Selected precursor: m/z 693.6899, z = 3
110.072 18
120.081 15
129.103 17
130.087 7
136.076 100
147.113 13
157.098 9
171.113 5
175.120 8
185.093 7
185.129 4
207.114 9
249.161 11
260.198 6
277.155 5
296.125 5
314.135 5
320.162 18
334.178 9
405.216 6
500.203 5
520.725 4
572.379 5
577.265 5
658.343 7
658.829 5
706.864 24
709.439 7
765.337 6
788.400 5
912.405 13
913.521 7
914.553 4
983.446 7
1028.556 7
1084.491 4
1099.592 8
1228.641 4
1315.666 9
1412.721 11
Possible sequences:
- VGYIAYPSEADGFHAQLLK 0.99
Modifications: none | Formula: C97H143N23O28 | Precursor mass error: +0.3 ppm | Explained intensity: 84% | Bond coverage: 13 of 18 | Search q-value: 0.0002
Annotation:
| m/z | ion |
|---|---|
| 110.072 | Imm-H |
| 120.081 | Imm-F |
| 129.103 | a(2)+ |
| 130.087 | y(1)-NH3+ |
| 136.076 | Imm-Y |
| 147.113 | y(1)+ |
| 157.098 | b(2)+ |
| 185.093 | internal-PS |
| 185.129 | internal-IA |
| 249.161 | internal-YI-CO |
| 260.198 | y(2)+ |
| 277.155 | internal-YI |
| 296.125 | internal-PSE-H2O |
| 314.135 | internal-PSE |
| 320.162 | b(3)+ |
| 334.178 | internal-GYI |
| 405.216 | internal-GYIA |
| 500.203 | internal-PSEAD |
| 572.379 | y(5)+ |
| 658.343 | y(12)++ |
| 706.864 | y(13)++ |
| 709.439 | y(6)+ |
| 788.400 | y(14)++ |
| 913.521 | y(8)+ |
| 1028.556 | y(9)+ |
| 1099.592 | y(10)+ |
| 1228.641 | y(11)+ |
| 1315.666 | y(12)+ |
| 1412.721 | y(13)+ |

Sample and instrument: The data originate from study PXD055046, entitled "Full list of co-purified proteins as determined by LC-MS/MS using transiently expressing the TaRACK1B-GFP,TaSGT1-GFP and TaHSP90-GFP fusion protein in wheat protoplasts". The sample was taken from Triticum aestivum. Conditions of this sample: material: protoplasts; genotype: transient expression of TaSGT1-GFP; treatment: bait TaSGT1-GFP; time: 16 h after transfection; extract: immunoprecipitation eluate. The protein sample was treated with trypsin for digestion. Note that fragmentation was by HCD.